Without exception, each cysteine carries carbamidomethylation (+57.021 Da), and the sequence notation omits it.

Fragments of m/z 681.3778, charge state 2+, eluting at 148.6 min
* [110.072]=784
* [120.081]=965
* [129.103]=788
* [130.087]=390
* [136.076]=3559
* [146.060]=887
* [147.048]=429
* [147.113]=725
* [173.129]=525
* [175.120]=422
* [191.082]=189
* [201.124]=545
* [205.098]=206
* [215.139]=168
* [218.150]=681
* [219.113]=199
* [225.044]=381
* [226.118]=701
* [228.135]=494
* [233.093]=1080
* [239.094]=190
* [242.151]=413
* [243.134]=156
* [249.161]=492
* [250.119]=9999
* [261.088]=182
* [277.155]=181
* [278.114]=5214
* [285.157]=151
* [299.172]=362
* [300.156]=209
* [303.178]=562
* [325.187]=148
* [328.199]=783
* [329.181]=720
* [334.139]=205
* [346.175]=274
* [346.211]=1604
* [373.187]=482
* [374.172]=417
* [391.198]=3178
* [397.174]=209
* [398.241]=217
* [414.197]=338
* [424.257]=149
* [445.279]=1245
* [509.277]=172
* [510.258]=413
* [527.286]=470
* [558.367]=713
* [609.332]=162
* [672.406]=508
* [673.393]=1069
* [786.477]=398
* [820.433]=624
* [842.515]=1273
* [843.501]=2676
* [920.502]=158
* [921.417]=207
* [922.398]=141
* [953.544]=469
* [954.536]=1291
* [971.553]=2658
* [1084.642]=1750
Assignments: y1 = 147.113 | y2 = 218.150 | y3 = 346.211 | y4 = 445.279 | y5 = 558.367 | y6 = 673.393 | y7 = 786.477 | y8 = 843.501 | y9 = 971.553 | y10 = 1084.642 | b2 = 278.114 | b3 = 391.198 | y1-H2O = 129.103 | y1-NH3 = 130.087 | y2-NH3 = 201.124 | y3-H2O = 328.199 | y3-NH3 = 329.181 | y9-NH3 = 954.536 | b2-NH3 = 261.088 | b3-H2O = 373.187 | b3-NH3 = 374.172 | a2 = 250.119 | int(VQ) = 228.135 | int(IQ) = 242.151 | int(YI-CO) = 249.161 | int(YI) = 277.155 | int(IQG) = 299.172 | int(QGIN(deam)) = 414.197 | Imm-Y = 136.076
Likeliest peptide: NYIQGIN(deam)LVQAK [98%]
Elemental formula: C61H100N16O19; Intensity explained: 76%; Bond coverage: 10 of 11; Protein: Large ribosomal subunit protein bL12m (MRPL12, P52815); Residues: 151-162; Species: Homo sapiens; Measured neutral mass: 1360.741 Da

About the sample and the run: Taxon: Homo sapiens. Experimental condition: strain: HEK293T; material: cells; method: Q Exactive, data-dependent MS/MS. Proteolysis was carried out with trypsin. Frag. method: HCD.